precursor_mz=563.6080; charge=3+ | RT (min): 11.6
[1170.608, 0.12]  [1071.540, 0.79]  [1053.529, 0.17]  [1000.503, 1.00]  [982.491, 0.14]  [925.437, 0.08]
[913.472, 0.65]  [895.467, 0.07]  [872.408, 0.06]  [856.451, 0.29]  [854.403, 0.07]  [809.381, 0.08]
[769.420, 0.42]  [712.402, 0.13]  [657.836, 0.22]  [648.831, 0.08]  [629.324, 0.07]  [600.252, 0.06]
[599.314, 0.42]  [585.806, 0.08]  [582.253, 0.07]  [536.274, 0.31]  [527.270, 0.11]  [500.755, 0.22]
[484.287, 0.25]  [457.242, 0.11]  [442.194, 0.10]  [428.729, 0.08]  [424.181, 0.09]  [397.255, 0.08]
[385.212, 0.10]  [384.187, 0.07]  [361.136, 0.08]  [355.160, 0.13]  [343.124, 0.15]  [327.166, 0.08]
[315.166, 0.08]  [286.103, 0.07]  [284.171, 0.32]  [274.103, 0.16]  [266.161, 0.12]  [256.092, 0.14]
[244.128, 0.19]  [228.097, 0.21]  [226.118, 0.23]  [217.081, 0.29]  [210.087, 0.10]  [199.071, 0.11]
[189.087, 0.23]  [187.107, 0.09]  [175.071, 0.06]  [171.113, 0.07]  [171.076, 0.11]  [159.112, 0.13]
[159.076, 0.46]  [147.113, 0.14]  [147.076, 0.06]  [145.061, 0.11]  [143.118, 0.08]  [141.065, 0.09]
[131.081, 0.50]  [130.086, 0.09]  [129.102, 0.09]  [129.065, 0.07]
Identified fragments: 147.113 y(1) | 284.171 y(2) | 397.255 y(3) | 484.287 y(4) | 599.314 y(5) | 712.402 y(6) | 769.420 y(7) | 385.212 y(7)++ | 856.451 y(8) | 428.729 y(8)++ | 913.472 y(9) | 457.242 y(9)++ | 1000.503 y(10) | 500.755 y(10)++ | 1071.540 y(11) | 536.274 y(11)++ | 1170.608 y(12) | 585.806 y(12)++ | 629.324 y(13)++ | 657.836 y(14)++ | 809.381 y(17)++ | 159.076 b(2) | 129.102 y(1)-H2O | 130.086 y(1)-NH3 | 266.161 y(2)-H2O | 895.467 y(9)-H2O | 982.491 y(10)-H2O | 1053.529 y(11)-H2O | 527.270 y(11)-H2O++ | 648.831 y(14)-H2O++ | 141.065 b(2)-H2O | 228.097 b(3)-H2O | 131.081 a(2) | 143.118 int VA-CO | 145.061 int GS | 147.076 int SS-CO | 159.112 int SV-CO | 171.113 int VA | 175.071 int SS | 187.107 int SV | 189.087 int SE-CO | 199.071 int SE-H2O | 217.081 int SE | 226.118 int GSV-H2O | 244.128 int GSV | 256.092 int SEG-H2O | 274.103 int SEG | 315.166 int GSVA | 361.136 int SSEG
Proposed peptides: {"ASSEGSVASGSGLDSLHK": "secure, 99%"}
Modifications: none | Chemical formula: C68H113N21O29 | Theoretical neutral mass: 1687.8013 Da | Intensity explained: 89% | Bond coverage: 16 of 17 | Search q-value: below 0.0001

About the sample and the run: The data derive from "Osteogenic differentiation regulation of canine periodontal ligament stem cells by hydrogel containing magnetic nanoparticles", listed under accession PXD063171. In terms of species, the sample is from Canis lupus lupus. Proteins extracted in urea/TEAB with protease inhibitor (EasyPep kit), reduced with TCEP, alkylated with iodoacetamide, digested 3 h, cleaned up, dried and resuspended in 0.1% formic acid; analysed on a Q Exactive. The digesting enzyme was trypsin. Mass spectrometer used: Q Exactive.